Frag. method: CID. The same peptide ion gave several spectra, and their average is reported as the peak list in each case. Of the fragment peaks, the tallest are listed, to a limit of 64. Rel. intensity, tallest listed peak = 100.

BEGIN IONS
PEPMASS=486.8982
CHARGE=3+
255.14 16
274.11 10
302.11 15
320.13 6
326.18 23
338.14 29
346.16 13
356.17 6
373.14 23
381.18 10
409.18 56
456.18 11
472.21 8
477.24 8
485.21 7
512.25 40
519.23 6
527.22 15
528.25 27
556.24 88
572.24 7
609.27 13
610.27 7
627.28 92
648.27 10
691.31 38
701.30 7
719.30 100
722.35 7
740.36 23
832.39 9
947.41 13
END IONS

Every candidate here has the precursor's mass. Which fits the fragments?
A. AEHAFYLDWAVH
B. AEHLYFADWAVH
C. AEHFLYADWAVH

Choice A, AEHAFYLDWAVH. Matching b and y ions: 11 for A, 8 for B and 9 for C.

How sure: firm, 99%
What each peak is:
255.14  y2
274.11  int(DW-CO)
302.11  int(DW)
320.13  b3-H2O
326.18  y3
338.14  b3
356.17  int(HAF)
373.14  int(DWA)
381.18  a4
409.18  b4
472.21  int(DWAV)
485.21  int(EHAF)
512.25  y4
519.23  int(HAFY)
528.25  a5
556.24  b5
609.27  y5-H2O
610.27  y5-H2O 13C
627.28  y5
691.31  a6
701.30  b6-H2O
719.30  b6
722.35  y6-H2O
740.36  y6
832.39  b7
947.41  b8